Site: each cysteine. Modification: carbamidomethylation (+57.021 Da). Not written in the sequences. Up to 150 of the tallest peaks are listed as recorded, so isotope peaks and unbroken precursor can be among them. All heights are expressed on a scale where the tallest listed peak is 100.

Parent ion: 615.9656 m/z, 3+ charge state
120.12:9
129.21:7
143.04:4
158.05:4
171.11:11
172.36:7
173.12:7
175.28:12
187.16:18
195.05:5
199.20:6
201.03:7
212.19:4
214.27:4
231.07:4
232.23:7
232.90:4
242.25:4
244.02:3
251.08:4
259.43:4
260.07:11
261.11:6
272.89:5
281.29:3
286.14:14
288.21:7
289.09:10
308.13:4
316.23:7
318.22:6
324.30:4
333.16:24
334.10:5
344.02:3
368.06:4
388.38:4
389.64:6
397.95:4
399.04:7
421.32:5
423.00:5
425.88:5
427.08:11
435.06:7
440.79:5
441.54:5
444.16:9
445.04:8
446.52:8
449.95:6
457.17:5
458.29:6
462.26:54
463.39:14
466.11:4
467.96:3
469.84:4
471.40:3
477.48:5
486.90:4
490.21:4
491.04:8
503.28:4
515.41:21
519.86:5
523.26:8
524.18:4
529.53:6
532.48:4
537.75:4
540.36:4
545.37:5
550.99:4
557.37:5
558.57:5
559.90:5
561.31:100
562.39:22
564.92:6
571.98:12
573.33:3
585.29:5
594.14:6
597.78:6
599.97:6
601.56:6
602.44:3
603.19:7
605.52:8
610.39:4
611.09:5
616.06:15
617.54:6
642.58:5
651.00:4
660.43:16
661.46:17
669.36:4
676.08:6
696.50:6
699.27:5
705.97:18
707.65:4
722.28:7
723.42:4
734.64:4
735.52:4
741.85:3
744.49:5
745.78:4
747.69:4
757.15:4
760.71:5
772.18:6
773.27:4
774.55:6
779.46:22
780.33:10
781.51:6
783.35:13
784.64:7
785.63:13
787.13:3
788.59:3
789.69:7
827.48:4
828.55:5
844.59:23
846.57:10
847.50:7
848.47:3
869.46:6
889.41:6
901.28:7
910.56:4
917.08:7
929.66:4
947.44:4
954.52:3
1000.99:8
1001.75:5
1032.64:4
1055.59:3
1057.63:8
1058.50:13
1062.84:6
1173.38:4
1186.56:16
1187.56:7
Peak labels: 175.28 y1+, 333.16 y3+, 462.26 y4+, 561.31 y5+, 660.43 y6+, 846.57 y8+, 286.14 b3+, 869.46 b8+, 1057.63 b10+, 1186.56 b11+, 444.16 y4-H2O+, 120.12 immonium F, 463.39 y4+ iso1, 562.39 y5+ iso1, 1187.56 b11+ iso1
Likeliest peptide: GDILGHEFMGEVVETGR
Estimated probability: 0.99
Mods: none
Monoisotopic mass: 1844.8727 Da
Mass error: +1.2 ppm
Bond coverage: 9 of 16
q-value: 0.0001
Residues the ladder does not order: G1-I3, L4-F8, T15-G16

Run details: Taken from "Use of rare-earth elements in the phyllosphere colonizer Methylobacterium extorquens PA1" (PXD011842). This one is from Methylorubrum extorquens PA1. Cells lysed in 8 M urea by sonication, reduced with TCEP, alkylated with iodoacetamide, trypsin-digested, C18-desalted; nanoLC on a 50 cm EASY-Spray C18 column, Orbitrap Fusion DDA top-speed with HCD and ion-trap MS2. Conditions of this sample: strain: PA1; material: bacterial cells; setting: in planta (Arabidopsis thaliana phyllosphere). Enzyme used for proteolysis: trypsin. Fragmentation by HCD; spectra measured on Orbitrap Fusion. Fragment m/z values are accurate only to about 0.5.